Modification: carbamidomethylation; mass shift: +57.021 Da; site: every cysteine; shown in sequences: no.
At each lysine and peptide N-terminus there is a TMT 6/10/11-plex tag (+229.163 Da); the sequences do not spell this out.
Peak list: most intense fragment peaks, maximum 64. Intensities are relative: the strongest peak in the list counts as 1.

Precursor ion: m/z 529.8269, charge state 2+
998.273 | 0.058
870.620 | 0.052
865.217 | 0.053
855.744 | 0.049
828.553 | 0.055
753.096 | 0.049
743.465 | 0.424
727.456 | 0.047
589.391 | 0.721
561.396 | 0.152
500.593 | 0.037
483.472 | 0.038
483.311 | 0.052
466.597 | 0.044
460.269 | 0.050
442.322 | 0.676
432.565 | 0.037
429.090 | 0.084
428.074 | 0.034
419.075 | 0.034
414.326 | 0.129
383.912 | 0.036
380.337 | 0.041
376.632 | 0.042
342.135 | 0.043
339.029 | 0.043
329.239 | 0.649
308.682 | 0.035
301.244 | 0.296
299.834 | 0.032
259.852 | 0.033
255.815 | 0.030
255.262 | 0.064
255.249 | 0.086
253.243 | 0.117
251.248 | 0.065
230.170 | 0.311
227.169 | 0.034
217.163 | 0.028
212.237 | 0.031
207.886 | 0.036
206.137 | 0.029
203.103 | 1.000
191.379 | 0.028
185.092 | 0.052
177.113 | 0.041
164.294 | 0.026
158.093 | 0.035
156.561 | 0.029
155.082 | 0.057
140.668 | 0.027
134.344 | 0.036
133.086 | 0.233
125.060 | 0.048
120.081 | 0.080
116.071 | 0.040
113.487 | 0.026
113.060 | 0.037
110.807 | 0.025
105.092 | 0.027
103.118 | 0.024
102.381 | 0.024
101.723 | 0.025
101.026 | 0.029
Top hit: VIFPGLPS, good
Monoisotopic mass: 1057.6375 Da | Explained intensity: 66% | Cleavages seen: 5 of 7 | Taxon: Cyprinodon variegatus | Observed mass: 1057.639 Da
Ions assigned:
998.273 | 0.058 [?]
870.620 | 0.052 [?]
865.217 | 0.053 [?]
855.744 | 0.049 [?]
828.553 | 0.055 [?]
753.096 | 0.049 [?]
743.465 | 0.424 [b5]
727.456 | 0.047 [?]
589.391 | 0.721 [b3]
561.396 | 0.152 [a3]
500.593 | 0.037 [?]
483.472 | 0.038 [?]
483.311 | 0.052 [?]
466.597 | 0.044 [?]
460.269 | 0.050 [?]
442.322 | 0.676 [b2]
432.565 | 0.037 [?]
429.090 | 0.084 [?]
428.074 | 0.034 [?]
419.075 | 0.034 [?]
414.326 | 0.129 [a2]
383.912 | 0.036 [?]
380.337 | 0.041 [?]
376.632 | 0.042 [?]
342.135 | 0.043 [?]
339.029 | 0.043 [?]
329.239 | 0.649 [b1]
308.682 | 0.035 [?]
301.244 | 0.296 [a1]
299.834 | 0.032 [?]
259.852 | 0.033 [?]
255.815 | 0.030 [?]
255.262 | 0.064 [?]
255.249 | 0.086 [?]
253.243 | 0.117 [?]
251.248 | 0.065 [?]
230.170 | 0.311 [cleaved tag]
227.169 | 0.034 [?]
217.163 | 0.028 [?]
212.237 | 0.031 [?]
207.886 | 0.036 [?]
206.137 | 0.029 [?]
203.103 | 1.000 [y2]
191.379 | 0.028 [?]
185.092 | 0.052 [y2-H2O]
177.113 | 0.041 [?]
164.294 | 0.026 [?]
158.093 | 0.035 [?]
156.561 | 0.029 [?]
155.082 | 0.057 [internal-PG]
140.668 | 0.027 [?]
134.344 | 0.036 [?]
133.086 | 0.233 [?]
125.060 | 0.048 [?]
120.081 | 0.080 [immonium F]
116.071 | 0.040 [?]
113.487 | 0.026 [?]
113.060 | 0.037 [?]
110.807 | 0.025 [?]
105.092 | 0.027 [?]
103.118 | 0.024 [?]
102.381 | 0.024 [?]
101.723 | 0.025 [?]
101.026 | 0.029 [?]

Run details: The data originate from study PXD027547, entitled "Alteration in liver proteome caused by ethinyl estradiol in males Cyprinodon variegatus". Sample species: Cyprinodon variegatus. Recorded for this sample: run type: fraction series; material: liver; sex: male; TMT mix: 5 ethinyl estradiol 100 ng/L pools and 5 solvent control (DMSO) pools; time: 7 days exposure. enzyme=trypsin. The instrument used was LTQ Orbitrap Elite.